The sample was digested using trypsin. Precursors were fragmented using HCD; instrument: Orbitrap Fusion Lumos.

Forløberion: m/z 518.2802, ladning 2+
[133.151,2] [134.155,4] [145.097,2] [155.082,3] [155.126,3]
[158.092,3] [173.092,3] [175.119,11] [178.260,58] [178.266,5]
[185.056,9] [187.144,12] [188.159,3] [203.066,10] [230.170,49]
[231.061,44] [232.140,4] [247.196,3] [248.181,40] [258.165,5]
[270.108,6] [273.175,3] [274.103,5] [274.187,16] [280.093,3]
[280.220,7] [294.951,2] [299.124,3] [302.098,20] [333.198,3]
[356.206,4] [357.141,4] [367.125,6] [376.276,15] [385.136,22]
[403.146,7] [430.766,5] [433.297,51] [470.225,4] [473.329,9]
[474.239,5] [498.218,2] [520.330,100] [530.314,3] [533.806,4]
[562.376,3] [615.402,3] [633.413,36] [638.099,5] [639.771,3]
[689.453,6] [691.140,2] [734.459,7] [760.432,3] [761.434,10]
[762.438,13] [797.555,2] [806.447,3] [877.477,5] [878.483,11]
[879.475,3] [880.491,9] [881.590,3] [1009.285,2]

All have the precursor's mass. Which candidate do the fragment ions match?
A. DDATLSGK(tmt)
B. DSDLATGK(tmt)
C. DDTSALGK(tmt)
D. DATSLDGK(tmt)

The answer is A.

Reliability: 99%
Fragment ions:
376.276	y1
433.297	y2
520.330	y3
633.413	y4
734.459	y5
231.061	b2
302.098	b3
403.146	b4
615.402	y4-H2O
385.136	b4-H2O
498.218	b5-H2O
203.066	a2
274.103	a3
145.097	internal-AT-CO
155.082	internal-AT-H2O
173.092	internal-AT
230.170	whole tag